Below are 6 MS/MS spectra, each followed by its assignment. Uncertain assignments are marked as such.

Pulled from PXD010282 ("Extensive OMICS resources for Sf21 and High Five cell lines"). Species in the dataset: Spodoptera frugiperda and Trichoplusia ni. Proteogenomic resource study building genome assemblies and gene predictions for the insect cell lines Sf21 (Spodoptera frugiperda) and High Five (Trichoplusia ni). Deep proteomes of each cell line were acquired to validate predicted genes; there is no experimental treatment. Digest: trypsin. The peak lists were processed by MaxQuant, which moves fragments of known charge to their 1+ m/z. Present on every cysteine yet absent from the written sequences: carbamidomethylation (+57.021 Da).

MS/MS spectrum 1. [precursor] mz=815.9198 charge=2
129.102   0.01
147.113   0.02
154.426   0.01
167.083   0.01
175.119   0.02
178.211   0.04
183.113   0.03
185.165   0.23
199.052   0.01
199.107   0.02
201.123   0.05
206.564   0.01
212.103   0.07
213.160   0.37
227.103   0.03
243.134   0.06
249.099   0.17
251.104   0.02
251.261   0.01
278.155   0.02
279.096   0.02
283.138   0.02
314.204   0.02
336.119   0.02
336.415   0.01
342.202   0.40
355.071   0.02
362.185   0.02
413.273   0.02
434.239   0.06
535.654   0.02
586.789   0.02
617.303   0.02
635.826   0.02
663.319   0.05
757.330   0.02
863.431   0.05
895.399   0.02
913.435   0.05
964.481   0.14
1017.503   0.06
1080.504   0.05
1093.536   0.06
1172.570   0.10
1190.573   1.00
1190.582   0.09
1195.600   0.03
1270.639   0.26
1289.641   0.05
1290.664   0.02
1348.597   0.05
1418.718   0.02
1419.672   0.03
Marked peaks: 147.113 y1, 278.155 y2, 434.239 y4, 663.319 y6, 863.431 y8, 964.481 y9, 1190.573 y11, 1289.641 y12, 213.160 b2, 342.202 b3, 129.102 y1-H2O, 1172.570 y11-H2O, 586.789 y11-H2O 2+, 185.165 a2, 314.204 a3, 183.113 internal SL-H2O, 199.107 internal PE-CO, 201.123 internal SL, 227.103 internal PE, 243.134 internal LE
ID: VLEVPETSLNN[+0.9840]GVMK (0.90); alternatively VLEVPETSLN[+0.9840]NGVMK (0.10)
The doubt is over which residue is modified.
Error: -2.0 ppm
Explained intensity: 68%

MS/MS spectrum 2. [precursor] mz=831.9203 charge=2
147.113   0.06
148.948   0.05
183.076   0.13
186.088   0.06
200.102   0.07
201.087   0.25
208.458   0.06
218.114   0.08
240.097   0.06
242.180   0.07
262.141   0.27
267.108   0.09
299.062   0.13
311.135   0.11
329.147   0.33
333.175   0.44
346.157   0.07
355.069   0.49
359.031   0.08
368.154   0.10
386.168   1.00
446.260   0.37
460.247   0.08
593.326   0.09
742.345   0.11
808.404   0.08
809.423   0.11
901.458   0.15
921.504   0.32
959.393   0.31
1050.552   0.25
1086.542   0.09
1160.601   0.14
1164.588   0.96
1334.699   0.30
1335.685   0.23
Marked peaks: 147.113 y1, 262.141 y2, 333.175 y3, 446.260 y4, 593.326 y5, 921.504 y8, 1050.552 y9, 1164.588 y10, 1334.699 y12, 201.087 b2, 329.147 b3, 386.168 b4, 742.345 b7, 183.076 b2-H2O, 311.135 b3-H2O, 368.154 b4-H2O, 186.088 internal QG, 200.102 internal AQ
ID: [+27.9949]-TAQGLNELNTFLADK (0.85)
Error: -0.0 ppm
Explained intensity: 69%
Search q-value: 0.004

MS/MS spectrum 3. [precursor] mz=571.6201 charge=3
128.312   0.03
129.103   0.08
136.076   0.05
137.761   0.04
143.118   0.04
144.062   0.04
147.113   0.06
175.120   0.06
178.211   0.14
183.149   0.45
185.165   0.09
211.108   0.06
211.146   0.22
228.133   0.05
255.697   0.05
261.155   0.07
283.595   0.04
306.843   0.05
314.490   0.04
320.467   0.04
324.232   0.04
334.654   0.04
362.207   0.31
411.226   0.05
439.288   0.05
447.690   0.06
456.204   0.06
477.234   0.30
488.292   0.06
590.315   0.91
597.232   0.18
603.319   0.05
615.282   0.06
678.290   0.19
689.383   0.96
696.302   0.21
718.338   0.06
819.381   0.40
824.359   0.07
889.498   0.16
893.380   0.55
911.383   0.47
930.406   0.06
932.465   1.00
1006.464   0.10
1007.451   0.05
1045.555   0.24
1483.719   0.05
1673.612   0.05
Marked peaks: 147.113 y1, 261.155 y2, 362.207 y3, 477.234 y4, 590.315 y5, 689.383 y6, 889.498 y8, 597.232 b5, 696.302 b6, 824.359 b7, 911.383 b8, 456.204 b8 2+, 129.103 y1-H2O, 678.290 b6-H2O, 893.380 b8-H2O, 447.690 b8-NH3 2+, 1006.464 b9-H2O, 1007.451 b9-NH3, 718.338 b13-NH3 2+, 228.133 internal VQ
ID: N[+0.9840]NEHTVQSLVLDTNK (0.70); alternatively NN[+0.9840]EHTVQSLVLDTNK (0.30)
The doubt is over which residue is modified.

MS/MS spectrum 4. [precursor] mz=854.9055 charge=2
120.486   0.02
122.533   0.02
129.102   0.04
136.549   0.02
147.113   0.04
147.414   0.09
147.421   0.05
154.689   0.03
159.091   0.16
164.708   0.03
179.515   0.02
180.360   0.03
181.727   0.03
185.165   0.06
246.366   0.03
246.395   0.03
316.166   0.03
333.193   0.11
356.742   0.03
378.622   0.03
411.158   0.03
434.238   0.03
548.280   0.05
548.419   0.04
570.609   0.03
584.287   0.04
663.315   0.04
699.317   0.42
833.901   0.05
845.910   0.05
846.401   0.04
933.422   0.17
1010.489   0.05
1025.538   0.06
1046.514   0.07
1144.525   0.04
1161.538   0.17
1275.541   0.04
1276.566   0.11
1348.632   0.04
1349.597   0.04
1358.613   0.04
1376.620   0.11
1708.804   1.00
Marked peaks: 147.113 y1, 333.193 y2, 434.238 y3, 548.280 y4, 663.315 y5, 1010.489 y8, 584.287 b5, 699.317 b6, 933.422 b8, 1046.514 b9, 1161.538 b10, 1376.620 b12, 129.102 y1-H2O, 316.166 y2-NH3, 1358.613 b12-H2O, 1348.632 a12, 845.910 prec-H2O 2+, 846.401 prec-NH3 2+, 1708.804 prec, 159.091 imm W
ID: RQNANN[+0.9840]SFIDNTWK (0.98)
Error: -0.0 ppm
Explained intensity: 74%
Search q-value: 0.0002

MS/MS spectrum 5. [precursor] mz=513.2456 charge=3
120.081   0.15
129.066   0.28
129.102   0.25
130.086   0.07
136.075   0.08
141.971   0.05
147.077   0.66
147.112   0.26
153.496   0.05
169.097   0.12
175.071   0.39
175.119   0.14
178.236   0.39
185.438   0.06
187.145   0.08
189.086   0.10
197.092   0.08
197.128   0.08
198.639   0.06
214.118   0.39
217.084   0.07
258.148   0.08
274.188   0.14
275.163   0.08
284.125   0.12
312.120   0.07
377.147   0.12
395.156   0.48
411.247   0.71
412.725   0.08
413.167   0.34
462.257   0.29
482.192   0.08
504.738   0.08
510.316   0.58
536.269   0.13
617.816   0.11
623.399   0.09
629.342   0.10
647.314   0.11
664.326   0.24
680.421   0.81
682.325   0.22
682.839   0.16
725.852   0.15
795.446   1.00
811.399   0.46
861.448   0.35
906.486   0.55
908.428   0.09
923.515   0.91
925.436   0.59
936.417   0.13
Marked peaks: 175.119 y1, 274.188 y2, 411.247 y3, 510.316 y4, 623.399 y5, 680.421 y6, 795.446 y7, 923.515 y8, 462.257 y8 2+, 617.816 y11 2+, 725.852 y13 2+, 175.071 b2, 906.486 y8-NH3, 147.077 a2, 189.086 internal SE-CO, 217.084 internal SE, 312.120 internal D[-18.0106]DV
ID: SSED[-18.0106]DVQDGLVHVR (0.40); alternatively SSEDD[-18.0106]VQDGLVHVR (0.40); alternatively SSE[-18.0106]DDVQDGLVHVR (0.05)
The doubt is over which residue is modified.

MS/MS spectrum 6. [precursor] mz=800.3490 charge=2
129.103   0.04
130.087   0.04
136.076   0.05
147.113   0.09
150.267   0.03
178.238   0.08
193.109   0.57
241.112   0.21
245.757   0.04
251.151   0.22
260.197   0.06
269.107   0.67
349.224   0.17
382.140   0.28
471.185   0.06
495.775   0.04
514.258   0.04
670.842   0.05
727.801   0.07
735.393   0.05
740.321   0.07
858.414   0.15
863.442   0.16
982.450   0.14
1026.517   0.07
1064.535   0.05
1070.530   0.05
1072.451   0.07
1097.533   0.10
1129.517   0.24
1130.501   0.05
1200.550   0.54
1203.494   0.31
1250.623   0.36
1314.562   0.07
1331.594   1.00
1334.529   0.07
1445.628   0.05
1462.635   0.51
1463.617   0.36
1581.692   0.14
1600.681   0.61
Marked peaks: 147.113 y1, 740.321 y6, 982.450 y8, 1129.517 y9, 1200.550 y10, 1331.594 y11, 1462.635 y12, 269.107 b2, 471.185 b4, 129.103 y1-H2O, 130.087 y1-NH3, 1314.562 y11-NH3, 382.140 b3-H2O, 241.112 a2
ID: HMMAFIEQEANEK + a sodium ion in place of a proton (+21.982 Da) (site open) (0.90)